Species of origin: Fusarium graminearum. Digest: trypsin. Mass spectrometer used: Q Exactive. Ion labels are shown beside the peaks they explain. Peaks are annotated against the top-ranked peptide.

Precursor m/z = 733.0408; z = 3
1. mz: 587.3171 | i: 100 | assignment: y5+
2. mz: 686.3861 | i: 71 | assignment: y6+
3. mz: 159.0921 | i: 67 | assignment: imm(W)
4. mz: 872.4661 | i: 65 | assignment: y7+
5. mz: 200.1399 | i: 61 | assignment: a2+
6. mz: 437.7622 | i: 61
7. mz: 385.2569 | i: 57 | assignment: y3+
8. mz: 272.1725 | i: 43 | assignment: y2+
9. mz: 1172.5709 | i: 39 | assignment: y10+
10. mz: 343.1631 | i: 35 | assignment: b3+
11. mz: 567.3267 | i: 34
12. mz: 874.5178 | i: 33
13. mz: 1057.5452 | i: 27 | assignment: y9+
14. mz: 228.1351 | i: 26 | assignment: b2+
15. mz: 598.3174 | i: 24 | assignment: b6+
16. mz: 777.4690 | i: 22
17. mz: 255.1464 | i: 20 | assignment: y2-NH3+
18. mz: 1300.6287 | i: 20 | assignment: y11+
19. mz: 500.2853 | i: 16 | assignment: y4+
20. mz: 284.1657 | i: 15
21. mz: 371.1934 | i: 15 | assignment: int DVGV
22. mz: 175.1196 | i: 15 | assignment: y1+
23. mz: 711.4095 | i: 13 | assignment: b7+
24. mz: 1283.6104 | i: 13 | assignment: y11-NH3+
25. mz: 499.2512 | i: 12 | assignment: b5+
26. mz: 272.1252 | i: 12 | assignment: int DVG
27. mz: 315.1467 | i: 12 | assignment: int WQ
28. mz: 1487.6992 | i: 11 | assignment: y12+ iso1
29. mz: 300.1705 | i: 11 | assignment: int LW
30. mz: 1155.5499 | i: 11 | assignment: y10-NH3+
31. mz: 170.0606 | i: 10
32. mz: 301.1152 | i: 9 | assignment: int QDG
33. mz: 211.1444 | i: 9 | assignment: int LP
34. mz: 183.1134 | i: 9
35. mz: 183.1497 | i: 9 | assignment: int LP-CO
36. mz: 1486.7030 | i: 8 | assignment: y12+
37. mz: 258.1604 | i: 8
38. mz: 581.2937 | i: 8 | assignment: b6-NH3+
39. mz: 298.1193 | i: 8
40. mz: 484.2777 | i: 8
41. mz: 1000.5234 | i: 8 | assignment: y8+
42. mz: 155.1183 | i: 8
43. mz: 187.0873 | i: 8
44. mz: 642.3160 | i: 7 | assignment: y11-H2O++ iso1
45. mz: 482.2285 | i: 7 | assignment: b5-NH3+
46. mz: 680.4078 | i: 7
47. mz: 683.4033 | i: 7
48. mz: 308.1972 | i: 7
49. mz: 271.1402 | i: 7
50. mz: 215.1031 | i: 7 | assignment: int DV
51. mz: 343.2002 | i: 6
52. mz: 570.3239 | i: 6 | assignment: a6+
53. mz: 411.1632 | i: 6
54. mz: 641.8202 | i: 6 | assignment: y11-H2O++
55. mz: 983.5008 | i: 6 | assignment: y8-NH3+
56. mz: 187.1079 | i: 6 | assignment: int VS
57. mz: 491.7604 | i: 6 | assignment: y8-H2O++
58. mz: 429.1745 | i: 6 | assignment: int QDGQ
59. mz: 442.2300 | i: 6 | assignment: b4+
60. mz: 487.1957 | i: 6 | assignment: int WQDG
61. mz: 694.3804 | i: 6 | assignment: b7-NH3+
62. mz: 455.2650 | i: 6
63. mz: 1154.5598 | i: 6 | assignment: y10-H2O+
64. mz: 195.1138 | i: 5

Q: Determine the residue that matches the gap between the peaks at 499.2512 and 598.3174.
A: Between the peaks lies a gap of 99.0662, matching valine (V), for which the residue mass is 99.0684.

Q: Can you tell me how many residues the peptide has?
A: Its length is 19 residues.

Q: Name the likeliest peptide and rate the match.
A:
#1 NIDVGVLWQDGQWVSDLPR (prob. 99%)

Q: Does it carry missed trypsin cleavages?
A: None present.

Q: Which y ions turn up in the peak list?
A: y1, y2, y3, y4, y5, y6, y7, y8, y9, y10, y11 and y12.